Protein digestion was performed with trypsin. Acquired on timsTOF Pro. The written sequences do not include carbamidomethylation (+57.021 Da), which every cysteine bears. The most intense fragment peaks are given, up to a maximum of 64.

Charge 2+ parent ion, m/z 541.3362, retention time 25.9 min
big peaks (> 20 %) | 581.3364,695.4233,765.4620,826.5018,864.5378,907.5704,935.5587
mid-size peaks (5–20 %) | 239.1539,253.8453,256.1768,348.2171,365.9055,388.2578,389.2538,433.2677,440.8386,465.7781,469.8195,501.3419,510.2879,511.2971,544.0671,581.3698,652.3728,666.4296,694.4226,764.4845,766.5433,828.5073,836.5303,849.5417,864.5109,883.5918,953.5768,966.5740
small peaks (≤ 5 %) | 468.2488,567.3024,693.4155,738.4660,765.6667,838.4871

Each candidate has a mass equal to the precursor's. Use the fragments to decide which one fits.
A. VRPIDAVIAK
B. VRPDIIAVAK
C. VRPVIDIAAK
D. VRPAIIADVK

VRPDIIAVAK, candidate B. Matched b and y ions by option: 7 for A, 10 for B, 4 for C and 3 for D.

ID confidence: 99%
Fragment ions: 765.4620 = b7; 581.3364 = b5; 864.5378 = b8; 907.5704 = a9; 826.5018 = y8; 935.5587 = b9; 836.5303 = a8; 388.2578 = y4; 694.4226 = b6; 256.1768 = b2; 666.4296 = a6; 501.3419 = y5; 510.2879 = PDIIA internal; 239.1539 = b2-NH3; 468.2488 = b4